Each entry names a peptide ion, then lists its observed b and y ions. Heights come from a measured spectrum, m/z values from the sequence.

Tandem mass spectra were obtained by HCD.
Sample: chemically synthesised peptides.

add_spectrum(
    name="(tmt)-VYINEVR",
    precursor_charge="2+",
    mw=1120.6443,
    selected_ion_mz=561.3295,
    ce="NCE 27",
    mz=np.array([175.119, 274.187, 329.239, 403.230, 492.302, 517.273, 605.386, 630.357, 719.429, 793.420, 848.472, 947.540]),
    intensity=np.array([25, 100, 15, 1, 7, 2, 9, 2, 8, 13, 60, 9]),
    ann=["y1", "y2", "b1", "y3", "b2", "y4", "b3", "y5", "b4", "y6", "b5", "b6"]
)

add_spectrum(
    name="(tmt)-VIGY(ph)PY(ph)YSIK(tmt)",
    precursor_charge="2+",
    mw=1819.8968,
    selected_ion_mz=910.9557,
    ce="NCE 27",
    mz=np.array([329.239, 376.276, 442.323, 489.360, 499.344, 576.392, 739.455, 742.374, 746.840, 1079.538, 1245.520, 1322.567, 1379.589, 1445.636, 1492.673]),
    intensity=np.array([86, 100, 75, 16, 19, 16, 7, 73, 9, 74, 7, 11, 29, 7, 35]),
    ann=["b1", "y1", "b2", "y2", "b3", "y3", "y4", "b4", "y9^2+", "y6", "b7", "y7", "y8", "b9", "y9"]
)

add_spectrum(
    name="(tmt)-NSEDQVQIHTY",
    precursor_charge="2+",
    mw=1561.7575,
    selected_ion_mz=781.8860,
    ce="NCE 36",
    mz=np.array([182.081, 283.129, 344.213, 420.188, 431.245, 533.272, 560.288, 640.825, 661.330, 675.315, 691.349, 803.373, 902.442, 1030.500, 1143.584]),
    intensity=np.array([2, 6, 9, 19, 7, 2, 21, 5, 1, 63, 6, 100, 64, 92, 24]),
    ann=["y1", "y2", "b1", "y3", "b2", "y4", "b3", "b9^2+", "y5", "b4", "b10^2+", "b5", "b6", "b7", "b8"]
)